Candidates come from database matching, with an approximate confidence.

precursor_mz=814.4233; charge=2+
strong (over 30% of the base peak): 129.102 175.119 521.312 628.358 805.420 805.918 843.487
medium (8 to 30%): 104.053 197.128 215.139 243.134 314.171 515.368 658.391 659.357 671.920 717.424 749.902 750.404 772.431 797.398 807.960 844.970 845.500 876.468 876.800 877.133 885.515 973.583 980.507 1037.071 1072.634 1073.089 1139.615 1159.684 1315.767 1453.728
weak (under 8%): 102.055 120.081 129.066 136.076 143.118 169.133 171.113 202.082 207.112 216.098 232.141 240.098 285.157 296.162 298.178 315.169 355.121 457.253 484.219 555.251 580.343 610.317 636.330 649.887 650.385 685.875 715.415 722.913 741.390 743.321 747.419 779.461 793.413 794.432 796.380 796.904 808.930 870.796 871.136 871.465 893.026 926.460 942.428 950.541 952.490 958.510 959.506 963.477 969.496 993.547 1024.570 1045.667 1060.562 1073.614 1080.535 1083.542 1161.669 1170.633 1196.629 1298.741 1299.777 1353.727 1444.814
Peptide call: EQDVDRLLNLQER 99%
Mods: none
Elemental formula: C67H114N22O25
Calculated monoisotopic mass: 1626.8325 Da
Error: -0.3 ppm
Bond coverage: 10 of 12
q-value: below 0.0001
Order taken from the database: V4-D5, Q11-E12
Ion assignments: {"a1": 102.055, "y1": 175.119, "b2-H2O": 240.098, "b3-H2O": 355.121, "y8 2+": 521.312, "y10 2+": 628.358, "y11 2+": 685.875, "y12-NH3 2+": 741.390, "y12 2+": 749.902, "y12 2+ isotope": 750.404, "y6": 772.431, "parent-H2O 2+": 805.420, "parent-H2O 2+ isotope": 805.918, "y7": 885.515, "b8": 969.496, "b9": 1083.542, "y9-NH3": 1139.615, "b10": 1196.629, "b12": 1453.728}
Likely also present: EIAVNTPPSAMASSNVAGLEGVSVQKSDKIVR, charge 4, m/z 814.43; its peaks: b2 243.134, b3 314.171, y4 515.368, y6 717.424, y8 973.583, b10 980.507, y10 1159.684, y12 1315.767, y13 1444.814

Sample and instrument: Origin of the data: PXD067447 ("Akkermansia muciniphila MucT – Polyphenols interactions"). The sample analysed here came from Akkermansia muciniphila ATCC BAA-835. Sample details: strain: MucT (ATCC BAA-835); material: cells; medium: basal medium; treatment: vehicle control; time: 12 h. The proteins were cleaved with trypsin. Spectra were recorded on Orbitrap Exploris 480 using HCD fragmentation.